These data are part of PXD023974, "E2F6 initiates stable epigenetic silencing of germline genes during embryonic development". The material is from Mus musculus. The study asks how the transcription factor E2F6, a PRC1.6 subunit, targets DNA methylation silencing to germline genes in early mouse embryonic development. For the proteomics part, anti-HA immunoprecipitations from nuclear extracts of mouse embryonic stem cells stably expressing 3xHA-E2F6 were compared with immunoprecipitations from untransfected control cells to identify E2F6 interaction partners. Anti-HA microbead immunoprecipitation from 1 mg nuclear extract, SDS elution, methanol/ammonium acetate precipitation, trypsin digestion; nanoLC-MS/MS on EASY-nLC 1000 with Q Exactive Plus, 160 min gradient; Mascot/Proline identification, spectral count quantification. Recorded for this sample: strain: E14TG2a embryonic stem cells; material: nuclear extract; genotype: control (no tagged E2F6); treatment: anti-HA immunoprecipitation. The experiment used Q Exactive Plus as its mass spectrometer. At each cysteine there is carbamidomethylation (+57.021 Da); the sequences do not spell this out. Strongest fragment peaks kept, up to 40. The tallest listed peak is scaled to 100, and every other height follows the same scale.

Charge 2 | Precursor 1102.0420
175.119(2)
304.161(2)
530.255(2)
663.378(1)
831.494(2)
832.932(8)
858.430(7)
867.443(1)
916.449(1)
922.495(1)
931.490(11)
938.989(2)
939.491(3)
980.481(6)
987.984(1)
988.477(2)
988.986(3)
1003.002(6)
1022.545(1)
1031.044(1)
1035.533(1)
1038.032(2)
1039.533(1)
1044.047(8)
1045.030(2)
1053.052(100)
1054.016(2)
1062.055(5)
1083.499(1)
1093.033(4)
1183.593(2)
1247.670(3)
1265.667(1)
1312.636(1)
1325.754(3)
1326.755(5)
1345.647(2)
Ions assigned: 175.119 (y1), 304.161 (y2), 530.255 (y4), 858.430 (y7), 1183.593 (y10), 1312.636 (y11), 832.932 (y14 2+), 980.481 (y16 2+), 1345.647 (b11), 867.443 (y15-H3PO4 2+), 931.490 (y16-H3PO4 2+), 1247.670 (b11-H3PO4), 1053.052 (precursor-H3PO4 2+), 1093.033 (precursor-H2O 2+)
Candidates, best first:
  KDKS(ph)PVREPIDNLTPEER, probability 0.99
Modified residues: phosphorylation on S4; Precursor mass error: +0.6 ppm; Matched intensity: 73%; Bonds covered: 8 of 17; Protein match: RNA-binding protein 39 (Rbm39, Q8VH51); Species: Mus musculus; Neutral mass: 2202.069 Da